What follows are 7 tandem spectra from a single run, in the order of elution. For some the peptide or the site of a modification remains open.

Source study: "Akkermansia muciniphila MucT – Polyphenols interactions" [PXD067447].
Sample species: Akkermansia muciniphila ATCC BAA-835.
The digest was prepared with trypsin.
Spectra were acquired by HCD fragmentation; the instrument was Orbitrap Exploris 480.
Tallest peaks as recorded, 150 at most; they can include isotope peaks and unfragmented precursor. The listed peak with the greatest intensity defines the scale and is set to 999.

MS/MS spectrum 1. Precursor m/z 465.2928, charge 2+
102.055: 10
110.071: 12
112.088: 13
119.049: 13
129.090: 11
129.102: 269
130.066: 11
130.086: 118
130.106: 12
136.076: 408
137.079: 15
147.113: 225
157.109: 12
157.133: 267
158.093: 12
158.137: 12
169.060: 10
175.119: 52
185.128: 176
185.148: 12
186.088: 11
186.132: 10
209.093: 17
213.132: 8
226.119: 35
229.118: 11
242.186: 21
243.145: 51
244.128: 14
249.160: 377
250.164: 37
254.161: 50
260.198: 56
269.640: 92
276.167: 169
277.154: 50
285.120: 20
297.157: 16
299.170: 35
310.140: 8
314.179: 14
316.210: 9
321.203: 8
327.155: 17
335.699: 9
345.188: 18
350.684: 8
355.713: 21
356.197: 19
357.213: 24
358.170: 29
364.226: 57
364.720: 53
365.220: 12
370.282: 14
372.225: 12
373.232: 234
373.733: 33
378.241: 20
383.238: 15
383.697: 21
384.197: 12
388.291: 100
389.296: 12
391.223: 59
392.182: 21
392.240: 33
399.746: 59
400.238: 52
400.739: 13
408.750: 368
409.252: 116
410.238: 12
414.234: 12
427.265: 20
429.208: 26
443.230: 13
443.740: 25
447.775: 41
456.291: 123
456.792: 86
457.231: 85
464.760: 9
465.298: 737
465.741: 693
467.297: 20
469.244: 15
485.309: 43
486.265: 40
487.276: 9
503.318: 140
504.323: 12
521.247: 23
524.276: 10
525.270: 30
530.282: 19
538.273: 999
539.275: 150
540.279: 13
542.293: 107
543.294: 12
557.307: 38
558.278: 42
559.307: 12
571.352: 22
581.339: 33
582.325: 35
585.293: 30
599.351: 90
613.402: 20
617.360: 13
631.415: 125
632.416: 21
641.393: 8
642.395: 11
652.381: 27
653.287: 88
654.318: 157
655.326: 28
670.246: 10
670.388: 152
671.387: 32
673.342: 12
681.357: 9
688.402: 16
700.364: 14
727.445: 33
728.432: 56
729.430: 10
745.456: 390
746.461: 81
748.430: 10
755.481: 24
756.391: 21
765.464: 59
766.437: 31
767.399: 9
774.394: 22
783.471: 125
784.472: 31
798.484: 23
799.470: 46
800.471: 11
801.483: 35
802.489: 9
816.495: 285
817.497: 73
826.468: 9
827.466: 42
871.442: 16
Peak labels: no ion series assigned
Best candidate: unknown

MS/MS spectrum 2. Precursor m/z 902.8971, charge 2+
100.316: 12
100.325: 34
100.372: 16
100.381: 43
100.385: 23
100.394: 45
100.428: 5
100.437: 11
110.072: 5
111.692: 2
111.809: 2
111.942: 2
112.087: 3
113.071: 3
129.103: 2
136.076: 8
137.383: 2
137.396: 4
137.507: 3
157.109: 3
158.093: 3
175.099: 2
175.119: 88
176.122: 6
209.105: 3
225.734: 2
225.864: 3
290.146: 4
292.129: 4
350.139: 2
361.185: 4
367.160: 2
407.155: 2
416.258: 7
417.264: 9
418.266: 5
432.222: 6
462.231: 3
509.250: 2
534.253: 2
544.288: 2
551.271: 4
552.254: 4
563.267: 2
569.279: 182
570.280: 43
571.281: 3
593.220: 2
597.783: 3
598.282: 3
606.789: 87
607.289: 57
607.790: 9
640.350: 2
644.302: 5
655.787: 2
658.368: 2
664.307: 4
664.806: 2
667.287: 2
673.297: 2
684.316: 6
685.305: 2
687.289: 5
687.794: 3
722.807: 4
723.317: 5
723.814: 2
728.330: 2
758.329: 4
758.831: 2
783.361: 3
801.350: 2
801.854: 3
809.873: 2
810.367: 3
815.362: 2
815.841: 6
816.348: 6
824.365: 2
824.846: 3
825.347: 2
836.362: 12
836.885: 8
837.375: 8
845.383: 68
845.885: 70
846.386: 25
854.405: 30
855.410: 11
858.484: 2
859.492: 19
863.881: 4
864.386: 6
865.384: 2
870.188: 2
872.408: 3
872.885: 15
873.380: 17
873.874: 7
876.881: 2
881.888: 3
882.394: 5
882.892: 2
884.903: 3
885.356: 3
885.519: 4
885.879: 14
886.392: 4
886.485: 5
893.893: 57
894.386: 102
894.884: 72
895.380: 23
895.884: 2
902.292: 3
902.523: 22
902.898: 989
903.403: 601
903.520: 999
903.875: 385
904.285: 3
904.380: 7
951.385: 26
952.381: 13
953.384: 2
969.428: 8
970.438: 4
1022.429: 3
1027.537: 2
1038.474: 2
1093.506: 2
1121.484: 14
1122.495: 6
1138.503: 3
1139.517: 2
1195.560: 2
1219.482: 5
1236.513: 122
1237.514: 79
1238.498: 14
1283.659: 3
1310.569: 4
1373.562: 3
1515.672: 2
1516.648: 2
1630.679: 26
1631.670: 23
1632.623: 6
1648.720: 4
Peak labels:
y1 +R 175.119
y2 +D 290.146
y3 +A 361.185
y4 +A 432.222
y5 +H 569.279
y6 +D 684.316
y7 +V 783.361
y8 +A 854.405
y9 +D 969.428
y10 2+ +R 563.267
y11 2+ +S 606.789
y12 2+ +D 664.307
y13 2+ +Q 728.330
y14 2+ +Y 809.873
y15 2+ +A 845.383
b3 +DAY 350.139
b5 +QD 593.220
b7 +SR 836.362
b8 +D 951.385
b9 +A 1022.429
b10 +V 1121.484
b11 +D 1236.513
b12 +H 1373.562
b12 2+ 687.289
b13 2+ +A 722.807
b14 +A 1515.672
b14 2+ 758.329
b15 +D 1630.679
b15 2+ 815.841
y1-H2O 157.109
y1-NH3 158.093
y5-H2O 551.271
y5-NH3 552.254
y6-NH3 667.287
y8-NH3 837.375
y11-NH3 1195.560
y11-H2O 2+ 597.783
y12-NH3 1310.569
y12-NH3 2+ 655.787
y14-NH3 2+ 801.350
y15-NH3 2+ 836.885
b11-NH3 1219.482
precursor-H2O 2+ 893.893
precursor-NH3 2+ 894.386
precursor 2+ 902.898
int(HA) 209.105
int(YQ) 292.129
int(YQD) 407.155
immonium H 110.072
immonium R-NH3 112.087
immonium Y 136.076
y1 iso1 176.122
y5 iso1 570.280
y5 iso2 571.281
y11-H2O 2+ iso1 598.282
y11 2+ iso1 607.289
y11 2+ iso2 607.790
y12 2+ iso1 664.806
b12 2+ iso1 687.794
b14 2+ iso1 758.831
y14-NH3 2+ iso1 801.854
b15 2+ iso1 816.348
y15 2+ iso1 845.885
y15 2+ iso2 846.386
y8 iso1 855.410
precursor-NH3 2+ iso1 894.884
precursor-NH3 2+ iso2 895.380
precursor-NH3 2+ iso3 895.884
precursor 2+ iso1 903.403
b8 iso1 952.381
b8 iso2 953.384
y9 iso1 970.438
b10 iso1 1122.495
b11 iso1 1237.514
b15 iso1 1631.670
Best candidate: DAYQDSRDAVDHAADR
Est. probability: 99%
Lower-ranked matches: -
PTMs: none
Chemical formula: C72H109N25O30
Cleavages seen: 15 of 15
Source protein: Late embryogenesis abundant protein (Amuc_0882, B2UQI0)

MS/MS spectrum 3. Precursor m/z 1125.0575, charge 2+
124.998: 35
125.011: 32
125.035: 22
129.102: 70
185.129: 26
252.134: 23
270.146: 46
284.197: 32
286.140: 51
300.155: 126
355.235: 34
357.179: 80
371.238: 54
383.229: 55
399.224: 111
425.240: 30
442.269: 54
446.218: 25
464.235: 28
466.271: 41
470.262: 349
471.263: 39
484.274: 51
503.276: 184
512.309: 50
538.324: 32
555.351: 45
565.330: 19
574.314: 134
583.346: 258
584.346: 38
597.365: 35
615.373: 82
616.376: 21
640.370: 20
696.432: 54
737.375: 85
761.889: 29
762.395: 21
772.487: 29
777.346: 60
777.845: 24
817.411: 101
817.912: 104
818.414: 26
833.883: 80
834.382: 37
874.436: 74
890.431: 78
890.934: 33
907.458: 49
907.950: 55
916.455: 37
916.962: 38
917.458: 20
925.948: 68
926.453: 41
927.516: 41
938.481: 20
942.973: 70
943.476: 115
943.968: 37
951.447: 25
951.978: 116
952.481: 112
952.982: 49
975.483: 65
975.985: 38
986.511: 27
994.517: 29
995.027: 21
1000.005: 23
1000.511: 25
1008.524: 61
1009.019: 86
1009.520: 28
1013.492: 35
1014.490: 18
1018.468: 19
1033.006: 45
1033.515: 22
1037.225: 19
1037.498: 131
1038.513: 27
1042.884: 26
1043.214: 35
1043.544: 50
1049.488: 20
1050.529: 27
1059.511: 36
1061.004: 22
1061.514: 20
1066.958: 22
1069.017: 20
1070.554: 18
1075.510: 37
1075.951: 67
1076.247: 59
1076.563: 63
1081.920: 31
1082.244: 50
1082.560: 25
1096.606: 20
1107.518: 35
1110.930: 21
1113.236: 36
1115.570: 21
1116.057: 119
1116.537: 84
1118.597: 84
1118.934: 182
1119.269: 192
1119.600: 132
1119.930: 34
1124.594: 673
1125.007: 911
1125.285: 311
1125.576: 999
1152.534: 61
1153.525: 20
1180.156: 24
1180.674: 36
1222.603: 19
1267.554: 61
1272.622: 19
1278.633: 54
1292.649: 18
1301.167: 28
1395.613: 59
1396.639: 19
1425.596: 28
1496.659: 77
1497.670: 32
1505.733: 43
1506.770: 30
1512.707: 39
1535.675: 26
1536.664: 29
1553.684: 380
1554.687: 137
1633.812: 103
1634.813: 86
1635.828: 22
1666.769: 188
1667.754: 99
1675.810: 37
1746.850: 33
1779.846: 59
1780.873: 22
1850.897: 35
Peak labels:
y4 503.276
y5 +A 574.314
y6 +Y 737.375
y7 +H 874.436
y8 +Y 1037.498
y9 +D 1152.534
y10 +D 1267.554
y11 +Q 1395.613
y12 +T 1496.659
y13 +G 1553.684
y13 2+ 777.346
y14 +I 1666.769
y14 2+ 833.883
y15 +I 1779.846
y15 2+ 890.431
y16 +A 1850.897
y16 2+ 925.948
y17 2+ +V 975.483
b2 +LA 185.129
b3 +D 300.155
b4 +V 399.224
b5 +A 470.262
b6 +I 583.346
b7 +I 696.432
b15 1675.810
b16 +A 1746.850
y1-H2O 129.102
y13-H2O 1535.675
y13-NH3 1536.664
y19-H2O 2+ 1059.511
b6-H2O 565.330
a5 442.269
a6 555.351
precursor-H2O 2+ 1116.057
precursor-NH3 2+ 1116.537
int(VAI) 284.197
int(ADV) 286.140
int(AIIG) 355.235
int(ADVA) 357.179
b5 iso1 471.263
b6 iso1 584.346
y13 2+ iso1 777.845
y14 2+ iso1 834.382
y15 2+ iso1 890.934
y16 2+ iso1 926.453
y17 2+ iso1 975.985
y12 iso1 1497.670
y13 iso1 1554.687
Best candidate: LADVAIIGTQDDYHYAPCRK
Est. probability: 99%
Lower-ranked matches: -
PTMs: none
Chemical formula: C99H153N27O31S
Cleavages seen: 15 of 19
Source protein: Oxidoreductase domain protein (Amuc_2166, B2UPU5)

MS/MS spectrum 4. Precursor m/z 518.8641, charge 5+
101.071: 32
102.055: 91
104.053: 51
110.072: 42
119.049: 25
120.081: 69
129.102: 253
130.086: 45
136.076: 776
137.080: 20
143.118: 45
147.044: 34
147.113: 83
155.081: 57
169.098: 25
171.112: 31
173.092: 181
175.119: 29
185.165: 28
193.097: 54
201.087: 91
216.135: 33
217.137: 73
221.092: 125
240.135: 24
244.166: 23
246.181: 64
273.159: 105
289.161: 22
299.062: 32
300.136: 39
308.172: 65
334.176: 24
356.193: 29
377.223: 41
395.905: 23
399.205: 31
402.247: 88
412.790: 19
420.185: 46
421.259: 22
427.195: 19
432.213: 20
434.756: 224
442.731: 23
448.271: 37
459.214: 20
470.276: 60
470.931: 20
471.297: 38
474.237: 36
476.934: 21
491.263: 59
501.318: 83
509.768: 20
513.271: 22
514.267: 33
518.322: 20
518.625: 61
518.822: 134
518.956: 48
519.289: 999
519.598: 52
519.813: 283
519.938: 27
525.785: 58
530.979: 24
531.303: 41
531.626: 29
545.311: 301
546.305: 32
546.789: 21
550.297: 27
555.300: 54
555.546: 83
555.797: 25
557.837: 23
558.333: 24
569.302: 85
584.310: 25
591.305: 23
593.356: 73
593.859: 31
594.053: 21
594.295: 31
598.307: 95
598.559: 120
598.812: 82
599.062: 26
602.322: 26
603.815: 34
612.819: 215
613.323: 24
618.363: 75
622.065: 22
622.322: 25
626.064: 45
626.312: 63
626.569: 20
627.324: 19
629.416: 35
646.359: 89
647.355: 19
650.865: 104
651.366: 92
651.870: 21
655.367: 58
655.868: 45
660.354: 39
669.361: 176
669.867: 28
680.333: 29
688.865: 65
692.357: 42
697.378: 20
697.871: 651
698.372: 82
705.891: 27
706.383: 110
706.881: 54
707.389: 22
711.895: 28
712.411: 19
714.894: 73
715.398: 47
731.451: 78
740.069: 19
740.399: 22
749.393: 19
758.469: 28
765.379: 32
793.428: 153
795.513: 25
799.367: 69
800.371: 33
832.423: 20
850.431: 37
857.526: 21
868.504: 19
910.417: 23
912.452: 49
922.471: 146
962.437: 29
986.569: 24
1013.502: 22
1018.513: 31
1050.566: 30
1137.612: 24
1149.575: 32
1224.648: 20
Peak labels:
y1 +R 175.119
y2 +N 289.161
y3 +L 402.247
y4 +V 501.318
y5 +K 629.416
y6 +E 758.469
y7 +V 857.526
y8 +E 986.569
y9 2+ +K 557.837
y10 2+ +A 593.356
y10 3+ 395.905
y11 2+ +D 650.865
y12 2+ +Q 714.894
y12 3+ 476.934
y14 3+ +GY 550.297
y15 3+ +G 569.302
y19 3+ 740.069
b2 +AE 201.087
y12-H2O 2+ 705.891
y12-NH3 2+ 706.383
a2 173.092
int(DLRE) 514.267
immonium Q 101.071
immonium E 102.055
immonium Y 136.076
immonium Y iso1 137.080
y9 2+ iso1 558.333
y10 2+ iso1 593.859
y11 2+ iso1 651.366
y11 2+ iso2 651.870
y12-NH3 2+ iso1 706.881
y12-NH3 2+ iso2 707.389
y12 2+ iso1 715.398
y19 3+ iso1 740.399
Best candidate: AEGDLRENGGYQDAKEVEKVLNR
Est. probability: 99%
Lower-ranked matches: -
PTMs: none
Chemical formula: C108H176N34O40
Cleavages seen: 16 of 22
Source protein: GreA/GreB family elongation factor (Amuc_0531, B2UNZ9)

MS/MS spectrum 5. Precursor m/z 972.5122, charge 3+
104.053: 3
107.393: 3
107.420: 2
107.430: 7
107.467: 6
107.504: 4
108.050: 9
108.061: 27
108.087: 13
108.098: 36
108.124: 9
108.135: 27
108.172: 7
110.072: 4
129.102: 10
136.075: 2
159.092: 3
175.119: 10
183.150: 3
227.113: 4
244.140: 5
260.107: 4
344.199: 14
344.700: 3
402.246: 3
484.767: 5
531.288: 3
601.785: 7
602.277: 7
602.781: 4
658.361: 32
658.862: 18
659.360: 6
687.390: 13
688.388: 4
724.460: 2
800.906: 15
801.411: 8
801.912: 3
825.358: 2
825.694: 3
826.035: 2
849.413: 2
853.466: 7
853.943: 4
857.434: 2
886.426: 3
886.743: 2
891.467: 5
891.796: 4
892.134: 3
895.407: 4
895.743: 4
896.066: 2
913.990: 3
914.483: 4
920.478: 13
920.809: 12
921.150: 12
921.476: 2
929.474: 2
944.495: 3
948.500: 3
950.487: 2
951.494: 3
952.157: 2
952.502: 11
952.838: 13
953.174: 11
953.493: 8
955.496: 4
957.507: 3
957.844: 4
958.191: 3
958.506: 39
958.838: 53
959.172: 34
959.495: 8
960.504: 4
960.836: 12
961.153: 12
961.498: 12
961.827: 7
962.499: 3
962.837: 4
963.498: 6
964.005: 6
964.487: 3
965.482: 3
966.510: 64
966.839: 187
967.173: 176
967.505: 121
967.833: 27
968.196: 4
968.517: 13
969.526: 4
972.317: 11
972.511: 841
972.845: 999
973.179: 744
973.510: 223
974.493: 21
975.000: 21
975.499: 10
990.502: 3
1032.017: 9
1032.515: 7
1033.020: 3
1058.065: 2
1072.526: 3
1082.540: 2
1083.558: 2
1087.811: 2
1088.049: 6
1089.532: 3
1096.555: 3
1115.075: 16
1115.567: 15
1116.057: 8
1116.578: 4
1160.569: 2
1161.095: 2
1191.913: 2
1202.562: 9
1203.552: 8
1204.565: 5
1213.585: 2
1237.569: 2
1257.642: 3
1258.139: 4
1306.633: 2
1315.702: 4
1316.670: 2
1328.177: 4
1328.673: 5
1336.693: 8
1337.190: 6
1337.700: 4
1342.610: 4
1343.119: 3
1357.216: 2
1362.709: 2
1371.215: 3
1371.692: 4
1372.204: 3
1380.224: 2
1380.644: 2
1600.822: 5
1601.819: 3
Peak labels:
y1 +R 175.119
y3 +NL 402.246
y4 +E 531.288
y5 +R 687.390
y5 2+ 344.199
y9 1089.532
y11 +LI 1315.702
y11 2+ 658.361
y16 2+ 974.493
y17 2+ +D 1032.017
y19 2+ +KE 1160.569
y22 2+ +PVR 1336.693
y22 3+ 891.467
b2 +SR 244.140
b6 724.460
b8 2+ +ED 484.767
b13 1600.822
b13 2+ 800.906
b15 2+ +LI 913.990
b19 2+ 1115.075
b21 2+ +RE 1257.642
b23 2+ +NL 1371.215
y9-NH3 1072.526
y22-NH3 2+ 1328.177
b2-NH3 227.113
b8-NH3 951.494
b23-NH3 2+ 1362.709
precursor-H2O 3+ 966.510
precursor-NH3 3+ 966.839
precursor 3+ 972.511
immonium M 104.053
y5 2+ iso1 344.700
y11 2+ iso1 658.862
y11 2+ iso2 659.360
y5 iso1 688.388
b13 2+ iso1 801.411
b13 2+ iso2 801.912
y22 3+ iso1 891.796
y22 3+ iso2 892.134
precursor-NH3 3+ iso1 967.173
precursor-NH3 3+ iso2 967.505
precursor-NH3 3+ iso3 967.833
precursor 3+ iso1 972.845
precursor 3+ iso2 973.179
precursor 3+ iso3 973.510
y16 2+ iso1 975.000
y16 2+ iso2 975.499
y17 2+ iso1 1032.515
y17 2+ iso2 1033.020
b21 2+ iso1 1258.139
y22-NH3 2+ iso1 1328.673
y22 2+ iso1 1337.190
y22 2+ iso2 1337.700
b13 iso1 1601.819
Best candidate: SRPVRKEDLEQFDLIVGMDRENLR
Est. probability: 99%
Lower-ranked matches: -
PTMs: none
Chemical formula: C124H207N39O40S
Cleavages seen: 11 of 23
Source protein: Protein tyrosine phosphatase (Amuc_0736, B2UQ37)

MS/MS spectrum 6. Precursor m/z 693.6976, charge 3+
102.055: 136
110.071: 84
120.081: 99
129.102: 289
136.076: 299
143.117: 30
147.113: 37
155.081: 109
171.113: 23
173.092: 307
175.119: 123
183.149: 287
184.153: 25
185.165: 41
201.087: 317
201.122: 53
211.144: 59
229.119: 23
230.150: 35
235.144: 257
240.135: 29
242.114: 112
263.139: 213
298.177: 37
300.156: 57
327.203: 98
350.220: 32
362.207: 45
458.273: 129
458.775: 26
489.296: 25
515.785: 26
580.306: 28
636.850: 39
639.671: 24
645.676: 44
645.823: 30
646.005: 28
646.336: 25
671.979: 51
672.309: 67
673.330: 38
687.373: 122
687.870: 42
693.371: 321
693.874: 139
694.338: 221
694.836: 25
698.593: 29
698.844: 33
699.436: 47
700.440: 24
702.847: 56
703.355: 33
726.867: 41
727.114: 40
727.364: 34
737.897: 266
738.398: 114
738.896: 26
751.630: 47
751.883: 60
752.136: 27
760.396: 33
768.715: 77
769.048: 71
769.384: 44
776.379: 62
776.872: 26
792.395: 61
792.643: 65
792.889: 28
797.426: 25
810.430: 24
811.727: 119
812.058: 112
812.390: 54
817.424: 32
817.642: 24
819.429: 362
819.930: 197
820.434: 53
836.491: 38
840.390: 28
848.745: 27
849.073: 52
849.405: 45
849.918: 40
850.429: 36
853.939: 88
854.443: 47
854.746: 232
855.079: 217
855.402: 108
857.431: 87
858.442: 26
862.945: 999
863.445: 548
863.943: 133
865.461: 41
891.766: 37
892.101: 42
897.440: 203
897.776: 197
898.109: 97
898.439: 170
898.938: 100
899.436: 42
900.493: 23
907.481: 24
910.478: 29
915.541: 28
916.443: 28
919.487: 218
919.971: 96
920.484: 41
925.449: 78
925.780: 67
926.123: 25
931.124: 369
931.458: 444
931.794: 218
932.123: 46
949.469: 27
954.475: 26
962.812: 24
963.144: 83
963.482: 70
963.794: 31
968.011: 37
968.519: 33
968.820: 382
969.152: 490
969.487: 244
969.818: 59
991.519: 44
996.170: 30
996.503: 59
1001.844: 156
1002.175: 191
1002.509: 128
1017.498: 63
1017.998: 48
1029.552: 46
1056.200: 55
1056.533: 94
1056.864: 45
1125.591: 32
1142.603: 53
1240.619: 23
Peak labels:
y1 +R 175.119
y8 915.541
y8 2+ 458.273
y9 2+ +D 515.785
y10 2+ +E 580.306
y11 2+ +L 636.850
y12 2+ +T 687.373
y13 2+ +T 737.897
y14 2+ +Y 819.429
y15 2+ +S 862.945
y16 2+ +I 919.487
y17 2+ +P 968.011
y17 3+ 645.676
b3 +SGP 242.114
y14-H2O 2+ 810.430
y15-H2O 2+ 853.939
y16-H2O 2+ 910.478
int(PIS) 298.177
immonium E 102.055
immonium Y 136.076
y8 2+ iso1 458.775
y17 3+ iso1 646.005
y17 3+ iso2 646.336
y12 2+ iso1 687.870
y13 2+ iso1 738.398
y13 2+ iso2 738.896
y14 2+ iso1 819.930
y14 2+ iso2 820.434
y15-H2O 2+ iso1 854.443
y15 2+ iso1 863.445
y15 2+ iso2 863.943
y17 2+ iso1 968.519
Best candidate: SGPISYTTLEDTELVARAR
Est. probability: 99%
Lower-ranked matches: -
PTMs: none
Chemical formula: C89H147N25O32
Cleavages seen: 11 of 18
Source protein: RNA polymerase, sigma-24 subunit, ECF subfamily (Amuc_0459, B2UNI5)

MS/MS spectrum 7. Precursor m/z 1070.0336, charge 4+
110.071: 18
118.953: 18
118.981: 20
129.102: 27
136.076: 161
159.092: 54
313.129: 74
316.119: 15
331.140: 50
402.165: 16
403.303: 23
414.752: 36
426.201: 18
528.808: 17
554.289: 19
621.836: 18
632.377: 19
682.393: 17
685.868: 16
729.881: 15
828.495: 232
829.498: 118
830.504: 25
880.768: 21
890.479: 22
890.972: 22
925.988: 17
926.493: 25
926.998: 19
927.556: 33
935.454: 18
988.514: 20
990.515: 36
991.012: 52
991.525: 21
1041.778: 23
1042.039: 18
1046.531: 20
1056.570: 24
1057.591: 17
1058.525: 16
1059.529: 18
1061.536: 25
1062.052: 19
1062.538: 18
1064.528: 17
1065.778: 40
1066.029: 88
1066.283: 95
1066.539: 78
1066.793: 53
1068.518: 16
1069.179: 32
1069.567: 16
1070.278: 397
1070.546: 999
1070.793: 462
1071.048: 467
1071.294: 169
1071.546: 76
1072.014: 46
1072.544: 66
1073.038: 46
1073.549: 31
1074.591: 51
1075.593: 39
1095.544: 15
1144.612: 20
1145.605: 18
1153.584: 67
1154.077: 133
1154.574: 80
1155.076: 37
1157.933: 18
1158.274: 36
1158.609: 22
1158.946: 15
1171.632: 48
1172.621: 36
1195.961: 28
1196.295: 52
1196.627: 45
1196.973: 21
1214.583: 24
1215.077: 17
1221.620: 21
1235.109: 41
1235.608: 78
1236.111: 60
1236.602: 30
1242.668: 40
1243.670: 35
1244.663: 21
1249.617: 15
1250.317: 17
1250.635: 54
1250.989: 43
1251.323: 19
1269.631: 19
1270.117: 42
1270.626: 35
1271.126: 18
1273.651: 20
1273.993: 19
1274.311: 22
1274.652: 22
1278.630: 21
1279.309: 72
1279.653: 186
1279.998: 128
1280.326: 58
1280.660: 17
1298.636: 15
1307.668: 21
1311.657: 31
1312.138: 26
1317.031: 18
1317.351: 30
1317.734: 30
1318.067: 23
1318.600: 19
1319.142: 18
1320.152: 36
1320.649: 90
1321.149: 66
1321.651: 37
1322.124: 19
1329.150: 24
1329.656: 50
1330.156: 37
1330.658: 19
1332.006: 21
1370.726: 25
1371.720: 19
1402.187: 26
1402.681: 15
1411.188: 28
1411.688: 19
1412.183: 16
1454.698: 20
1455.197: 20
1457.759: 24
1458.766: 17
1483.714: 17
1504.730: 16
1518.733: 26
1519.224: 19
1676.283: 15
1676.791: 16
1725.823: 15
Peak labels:
y3 +KKK 403.303
y5 +ND 632.377
y7 +PV 828.495
y7 2+ 414.752
y8 +V 927.556
y9 2+ +E 528.808
y11 +AD 1242.668
y11 2+ 621.836
y13 +GA 1370.726
y13 2+ 685.868
y14 +S 1457.759
b10 1074.591
b11 +P 1171.632
b17 2+ 890.479
b18 2+ +A 925.988
b19 2+ +E 990.515
b21 2+ +YY 1153.584
b22 2+ +Y 1235.109
b23 2+ +S 1278.630
b24 2+ +T 1329.150
y1-H2O 129.102
b10-H2O 1056.570
b23-H2O 2+ 1269.631
b23-NH3 2+ 1270.117
b24-H2O 2+ 1320.152
b24-NH3 2+ 1320.649
b25-NH3 2+ 1402.187
precursor-NH3 4+ 1065.778
int(PVND) 426.201
int(PVNDKK) 682.393
immonium H 110.071
immonium Y 136.076
y7 iso1 829.498
y7 iso2 830.504
b18 2+ iso1 926.493
b18 2+ iso2 926.998
b19 2+ iso1 991.012
precursor-NH3 4+ iso1 1066.029
precursor-NH3 4+ iso2 1066.283
precursor-NH3 4+ iso3 1066.539
b10 iso1 1075.593
b21 2+ iso1 1154.077
b21 2+ iso2 1154.574
b21 2+ iso3 1155.076
b22 2+ iso1 1235.608
b22 2+ iso2 1236.111
b22 2+ iso3 1236.602
y11 iso1 1243.670
y11 iso2 1244.663
b23-NH3 2+ iso1 1270.626
b23-NH3 2+ iso2 1271.126
b24-NH3 2+ iso1 1321.149
b24-NH3 2+ iso2 1321.651
b24 2+ iso1 1329.656
b24 2+ iso2 1330.156
b24 2+ iso3 1330.658
y13 iso1 1371.720
b25-NH3 2+ iso1 1402.681
y14 iso1 1458.766
Best candidate: DGITATFRIVPVSGVEHAEYYYSTYSGAADEVPVNDKKK
Est. probability: 90%
Lower-ranked matches: -
PTMs: none
Chemical formula: C192H290N48O63
Cleavages seen: 17 of 38
Source protein: Carbamoyl phosphate synthase large chain (carB, B2UPH5)